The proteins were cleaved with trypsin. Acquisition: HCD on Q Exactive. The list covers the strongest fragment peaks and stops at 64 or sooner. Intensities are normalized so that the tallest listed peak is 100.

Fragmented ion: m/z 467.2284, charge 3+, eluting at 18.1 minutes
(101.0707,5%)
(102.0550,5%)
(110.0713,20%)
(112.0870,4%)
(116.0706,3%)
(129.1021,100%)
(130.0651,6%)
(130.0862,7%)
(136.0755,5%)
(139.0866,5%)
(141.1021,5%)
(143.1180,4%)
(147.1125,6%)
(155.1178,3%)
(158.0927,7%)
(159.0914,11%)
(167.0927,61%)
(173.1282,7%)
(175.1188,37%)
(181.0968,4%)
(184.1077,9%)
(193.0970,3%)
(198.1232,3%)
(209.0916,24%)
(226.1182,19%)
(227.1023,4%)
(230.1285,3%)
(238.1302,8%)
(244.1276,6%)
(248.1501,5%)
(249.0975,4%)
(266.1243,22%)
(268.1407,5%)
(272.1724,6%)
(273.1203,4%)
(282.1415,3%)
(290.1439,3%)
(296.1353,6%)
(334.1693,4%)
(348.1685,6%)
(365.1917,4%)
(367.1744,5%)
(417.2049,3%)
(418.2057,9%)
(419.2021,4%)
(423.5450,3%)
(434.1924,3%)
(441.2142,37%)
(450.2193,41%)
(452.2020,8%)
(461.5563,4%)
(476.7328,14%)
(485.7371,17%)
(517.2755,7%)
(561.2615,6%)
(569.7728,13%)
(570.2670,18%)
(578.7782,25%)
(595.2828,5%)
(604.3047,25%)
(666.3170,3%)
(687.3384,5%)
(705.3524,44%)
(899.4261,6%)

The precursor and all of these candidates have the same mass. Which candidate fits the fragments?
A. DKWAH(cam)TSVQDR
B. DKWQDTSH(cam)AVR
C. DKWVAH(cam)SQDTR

(A)

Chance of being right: 90%
Annotated peaks: imm. Q 101.07 | imm. H 110.07 | imm. R-NH3 112.09 | y1-NH3 158.09 | imm. W 159.09 | y1 175.12 | b2-H2O 226.12 | b2-NH3 227.10 | int(AH(cam)-CO) 238.13 | b2 244.13 | int(AH(cam)) 266.12 | int(H(cam)T-CO) 268.14 | y2-NH3 273.12 | y2 290.14 | int(H(cam)T) 296.14 | b5^2+ 348.17 | int(AH(cam)T) 367.17 | y3 418.21 | y7-H2O^2+ 441.21 | y7^2+ 450.22 | int(WAH(cam)) 452.20 | precursor-NH3^3+ 461.56 | y8-H2O^2+ 476.73 | y8^2+ 485.74 | y4 517.28 | y9-H2O^2+ 569.77 | y9-NH3^2+ 570.27 | y9^2+ 578.78 | y5 604.30 | y6-H2O 687.34 | y6 705.35 | y7 899.43